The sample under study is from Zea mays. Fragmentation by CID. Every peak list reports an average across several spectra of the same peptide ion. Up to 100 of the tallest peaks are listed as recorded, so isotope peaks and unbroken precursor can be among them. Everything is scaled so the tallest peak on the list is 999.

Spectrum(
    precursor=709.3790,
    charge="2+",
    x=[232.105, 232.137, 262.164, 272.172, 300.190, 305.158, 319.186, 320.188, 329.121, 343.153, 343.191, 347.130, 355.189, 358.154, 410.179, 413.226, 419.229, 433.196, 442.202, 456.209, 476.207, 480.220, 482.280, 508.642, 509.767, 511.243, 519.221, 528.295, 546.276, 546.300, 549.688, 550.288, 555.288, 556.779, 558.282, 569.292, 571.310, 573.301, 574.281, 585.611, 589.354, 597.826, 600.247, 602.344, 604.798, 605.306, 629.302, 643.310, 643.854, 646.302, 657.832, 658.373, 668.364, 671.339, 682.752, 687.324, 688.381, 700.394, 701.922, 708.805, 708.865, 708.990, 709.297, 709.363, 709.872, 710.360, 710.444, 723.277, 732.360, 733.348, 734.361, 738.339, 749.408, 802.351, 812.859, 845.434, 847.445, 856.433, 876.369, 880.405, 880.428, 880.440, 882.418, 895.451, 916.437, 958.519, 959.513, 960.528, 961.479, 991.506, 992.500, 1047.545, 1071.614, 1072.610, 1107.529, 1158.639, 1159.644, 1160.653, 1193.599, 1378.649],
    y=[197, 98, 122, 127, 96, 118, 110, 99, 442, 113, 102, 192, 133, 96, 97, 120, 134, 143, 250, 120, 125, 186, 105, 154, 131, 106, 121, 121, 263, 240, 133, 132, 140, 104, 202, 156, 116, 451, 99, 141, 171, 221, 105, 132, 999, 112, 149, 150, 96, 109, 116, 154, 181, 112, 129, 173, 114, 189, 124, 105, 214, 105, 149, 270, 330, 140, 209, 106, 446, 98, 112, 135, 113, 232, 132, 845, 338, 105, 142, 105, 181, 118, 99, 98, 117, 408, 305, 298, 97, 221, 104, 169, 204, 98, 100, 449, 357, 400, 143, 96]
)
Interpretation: C[Carbamidomethyl]VSLLLWLEER
Reliability: 99%
Chemical formula: C64H104N16O18S; Calculated mass: 1416.7435 Da; From protein: Protein TAB2 homolog, chloroplastic (TAB2, B4FTR7); Location: 200-210; Organism: Zea mays; Order not shown by the fragments: C1-V2, E9-R11
Peaks accounted for: 433.196 -> y3, 546.300 -> y4, 732.360 -> y5, 845.434 -> y6, 958.519 -> y7, 1071.614 -> y8, 1158.639 -> y9, 347.130 -> b3, 573.301 -> b5, 571.310 -> y9-NH3++, 329.121 -> b3-H2O, 442.202 -> b4-H2O, 555.288 -> b5-H2O, 668.364 -> b6-H2O, 232.105 -> a2, 709.363 -> p++, 300.190 -> int. VSL, 709.872 -> p++ iso1, 959.513 -> y7 iso1, 960.528 -> y7 iso2, 1072.610 -> y8 iso1, 1159.644 -> y9 iso1, 1160.653 -> y9 iso2